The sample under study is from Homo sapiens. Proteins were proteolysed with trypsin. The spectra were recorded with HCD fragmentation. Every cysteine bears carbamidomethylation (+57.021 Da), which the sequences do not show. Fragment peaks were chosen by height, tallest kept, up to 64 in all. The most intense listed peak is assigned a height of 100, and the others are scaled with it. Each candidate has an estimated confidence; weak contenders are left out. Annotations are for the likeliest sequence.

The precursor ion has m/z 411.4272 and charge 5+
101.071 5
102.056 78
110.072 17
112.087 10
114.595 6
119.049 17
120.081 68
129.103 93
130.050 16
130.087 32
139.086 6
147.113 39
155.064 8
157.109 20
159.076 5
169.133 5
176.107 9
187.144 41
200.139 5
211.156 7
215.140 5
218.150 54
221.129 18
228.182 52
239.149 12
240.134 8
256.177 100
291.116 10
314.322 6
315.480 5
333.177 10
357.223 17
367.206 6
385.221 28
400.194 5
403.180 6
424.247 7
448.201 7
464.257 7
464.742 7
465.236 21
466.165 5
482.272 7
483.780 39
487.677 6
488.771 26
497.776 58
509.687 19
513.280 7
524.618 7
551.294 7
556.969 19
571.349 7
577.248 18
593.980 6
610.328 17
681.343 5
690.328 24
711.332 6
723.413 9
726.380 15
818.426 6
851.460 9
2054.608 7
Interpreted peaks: {"y1 +K": 147.11, "y2 +A": 218.15, "y3 +D": 333.18, "y4 +D": 448.20, "y5 +E": 577.25, "y6 +L": 690.33, "y7 +K": 818.43, "y13^3": 524.62, "y14^3 +P": 556.97, "b2 +RV": 256.18, "b3 +E": 385.22, "b4 +P": 482.27, "b8^2": 497.78, "y1-18": 129.10, "y1-17": 130.09, "y2-18": 200.14, "y8-18^2": 464.74, "y8-17^2": 465.24, "b2-17": 239.15, "b3-18": 367.21, "b4-18": 464.26, "b7-18^2": 424.25, "b8-18^2": 488.77, "a2": 228.18, "a3": 357.22, "RNE internal": 400.19, "LRNE internal": 513.28, "PLRNE internal": 610.33, "PLRNEL internal": 723.41, "imm. Q": 101.07, "imm. E": 102.06, "imm. R-17": 112.09}
Proposed peptide: RVEPLRNELQKLEDDAK (0.99)
Chemical formula: C87H149N27O30
Observed mass: 2052.100 Da